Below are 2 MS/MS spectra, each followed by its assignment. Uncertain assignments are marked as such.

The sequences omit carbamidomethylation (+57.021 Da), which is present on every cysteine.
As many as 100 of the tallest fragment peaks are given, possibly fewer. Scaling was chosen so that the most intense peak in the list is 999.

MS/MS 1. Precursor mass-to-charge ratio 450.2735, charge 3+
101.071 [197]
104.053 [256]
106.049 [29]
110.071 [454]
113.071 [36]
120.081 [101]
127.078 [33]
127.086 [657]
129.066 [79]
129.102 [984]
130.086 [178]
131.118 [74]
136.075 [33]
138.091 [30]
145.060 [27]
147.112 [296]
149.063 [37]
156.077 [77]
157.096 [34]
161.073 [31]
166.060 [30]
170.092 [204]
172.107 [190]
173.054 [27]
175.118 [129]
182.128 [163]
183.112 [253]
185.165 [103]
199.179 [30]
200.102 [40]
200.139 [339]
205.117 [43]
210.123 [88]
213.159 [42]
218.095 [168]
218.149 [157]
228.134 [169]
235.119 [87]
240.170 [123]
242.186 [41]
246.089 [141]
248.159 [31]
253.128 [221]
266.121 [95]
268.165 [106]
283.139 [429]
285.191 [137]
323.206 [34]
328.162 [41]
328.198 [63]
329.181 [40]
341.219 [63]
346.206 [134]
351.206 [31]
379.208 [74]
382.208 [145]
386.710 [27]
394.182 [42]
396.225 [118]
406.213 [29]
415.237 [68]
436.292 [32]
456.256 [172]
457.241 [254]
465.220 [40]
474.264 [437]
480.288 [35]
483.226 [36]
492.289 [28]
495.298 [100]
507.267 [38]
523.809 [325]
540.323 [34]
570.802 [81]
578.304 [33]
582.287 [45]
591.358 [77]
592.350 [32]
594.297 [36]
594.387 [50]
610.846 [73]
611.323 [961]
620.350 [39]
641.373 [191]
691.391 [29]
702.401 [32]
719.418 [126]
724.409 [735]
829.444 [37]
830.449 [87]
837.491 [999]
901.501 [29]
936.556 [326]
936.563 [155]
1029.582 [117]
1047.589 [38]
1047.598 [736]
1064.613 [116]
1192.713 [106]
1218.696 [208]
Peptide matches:
1. [Carbamyl]-LKQVLLHQQAK [65%]
2. LK[Carbamyl]QVLLHQQAK [25%]
Positional isomers that this scan does not fully resolve.
Peak labels for the first candidate: Q immonium at 101.071; H immonium at 110.071; a1 at 129.102; y1-17 at 130.086; y1 at 147.112; b1 at 157.096; internal QA-28 at 172.107; internal VL-28 at 185.165; internal QA at 200.102; y2-18 at 200.139; internal VL at 213.159; y2 at 218.149; internal QV at 228.134; internal HQ at 266.121; b2-17 at 268.165; b2 at 285.191; internal QQA at 328.162; y3-18 at 328.198; y3-17 at 329.181; internal QVL at 341.219; y3 at 346.206; internal LHQ at 379.208; internal HQQ at 394.182; b3-17 at 396.225; y4-18 at 456.256; y4-17 at 457.241; internal HQQA at 465.220; y4 at 474.264; internal LLHQ at 492.289; internal LHQQ at 507.267; y5-17 at 594.297; y5 at 611.323; y6 at 724.409; y7 at 837.491; y8 at 936.563; y9-17 at 1047.598; y9 at 1064.613; y10 at 1192.713

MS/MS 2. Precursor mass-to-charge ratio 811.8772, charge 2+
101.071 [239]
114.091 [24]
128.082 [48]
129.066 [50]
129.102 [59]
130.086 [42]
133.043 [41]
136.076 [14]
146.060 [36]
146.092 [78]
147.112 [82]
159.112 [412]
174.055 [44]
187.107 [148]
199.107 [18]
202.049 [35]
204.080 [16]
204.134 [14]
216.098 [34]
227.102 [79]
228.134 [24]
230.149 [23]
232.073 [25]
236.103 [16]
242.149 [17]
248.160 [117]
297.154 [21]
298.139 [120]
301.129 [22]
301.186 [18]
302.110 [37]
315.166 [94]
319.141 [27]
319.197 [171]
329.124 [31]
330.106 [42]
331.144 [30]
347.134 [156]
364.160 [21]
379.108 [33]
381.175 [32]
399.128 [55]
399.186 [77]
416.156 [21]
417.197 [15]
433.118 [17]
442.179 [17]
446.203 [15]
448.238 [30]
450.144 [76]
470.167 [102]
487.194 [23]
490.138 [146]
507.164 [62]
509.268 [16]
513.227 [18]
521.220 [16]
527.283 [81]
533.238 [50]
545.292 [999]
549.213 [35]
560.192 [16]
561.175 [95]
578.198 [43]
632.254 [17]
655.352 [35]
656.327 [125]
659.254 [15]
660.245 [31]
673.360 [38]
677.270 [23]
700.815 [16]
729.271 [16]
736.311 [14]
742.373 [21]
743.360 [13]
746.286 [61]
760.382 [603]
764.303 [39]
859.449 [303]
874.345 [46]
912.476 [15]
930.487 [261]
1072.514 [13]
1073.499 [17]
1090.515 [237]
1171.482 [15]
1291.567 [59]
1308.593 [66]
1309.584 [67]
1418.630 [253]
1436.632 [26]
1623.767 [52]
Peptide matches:
1. SVQW[Dioxidation]CAVSQPEATK [90%]
Calculated monoisotopic mass: 1621.7406 Da | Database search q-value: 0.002
Peak labels: Q immonium at 101.071; y1-18 at 129.102; y1-17 at 130.086; C(cam) immonium at 133.043; y1 at 147.112; a2 at 159.112; b2 at 187.107; internal PE-28 at 199.107; internal CA-28 at 204.080; internal SQ at 216.098; internal PE at 227.102; internal VQ at 228.134; y2-18 at 230.149; internal CA at 232.073; y2 at 248.160; b3-18 at 297.154; b3-17 at 298.139; y3-18 at 301.186; b3 at 315.166; internal QW[Dioxidation]-28 at 319.141; y3 at 319.197; internal CAV at 331.144; internal QW[Dioxidation] at 347.134; internal W[Dioxidation]C at 379.108; internal PEAT at 399.186; internal VQW[Dioxidation] at 446.203; y4 at 448.238; internal W[Dioxidation]CA at 450.144; internal QW[Dioxidation]C at 507.164; y5-18 at 527.283; b4 at 533.238; y5 at 545.292; internal W[Dioxidation]CAV at 549.213; internal QW[Dioxidation]CA at 578.198; y6-17 at 656.327; a6 at 736.311; y7-18 at 742.373; y7-17 at 743.360; b6-18 at 746.286; y7 at 760.382; b6 at 764.303; y8 at 859.449; y9-18 at 912.476; y9 at 930.487; y10-18 at 1072.514; y10-17 at 1073.499; y10 at 1090.515; y11-17 at 1291.567; y11 at 1308.593; y12-18 at 1418.630; y12 at 1436.632

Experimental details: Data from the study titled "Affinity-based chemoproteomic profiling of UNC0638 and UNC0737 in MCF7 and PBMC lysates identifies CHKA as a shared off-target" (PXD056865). The sample under study is from Homo sapiens. Peptides were produced with trypsin as the protease. Measurements were performed with Q Exactive as the instrument. Fragments with a clear isotope pattern were recalculated as singly charged ions.